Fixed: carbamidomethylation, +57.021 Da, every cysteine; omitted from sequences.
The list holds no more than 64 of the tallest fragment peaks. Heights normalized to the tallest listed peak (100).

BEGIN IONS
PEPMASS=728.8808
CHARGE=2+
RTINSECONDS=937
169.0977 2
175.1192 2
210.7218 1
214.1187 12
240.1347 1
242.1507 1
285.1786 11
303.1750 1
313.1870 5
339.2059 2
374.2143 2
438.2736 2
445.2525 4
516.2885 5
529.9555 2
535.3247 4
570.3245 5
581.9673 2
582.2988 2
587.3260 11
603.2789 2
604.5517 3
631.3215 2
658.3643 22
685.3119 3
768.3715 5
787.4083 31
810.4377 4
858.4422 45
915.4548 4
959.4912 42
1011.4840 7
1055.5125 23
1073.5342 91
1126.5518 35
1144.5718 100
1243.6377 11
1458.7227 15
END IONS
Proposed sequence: AAAVANTAEAAAAAGAR
P(correct): 99%
Formula: C59H101N21O22 | Monoisotopic mass: 1455.7430 Da | Matched intensity: 81% | Cleavages seen: 13 of 16 | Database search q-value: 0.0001 | From protein: Sas10 C-terminal domain-containing protein (CHLRE_09g394399v5, A0A2K3DEF5) | Species: Chlamydomonas reinhardtii | Residues whose order the peaks leave open: G15-A16
Ion assignments: 175.12 (y1), 303.18 (y3), 374.21 (y4), 445.25 (y5), 516.29 (y6), 587.33 (y7), 658.36 (y8), 787.41 (y9), 858.44 (y10), 959.49 (y11), 1073.53 (y12), 1144.57 (y13), 1243.64 (y14), 214.12 (b3), 313.19 (b4), 1126.55 (y13-H2O), 242.15 (internal AAV)

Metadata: The sample derives from Chlamydomonas reinhardtii. Digestion: trypsin. The instrument was Q Exactive HF.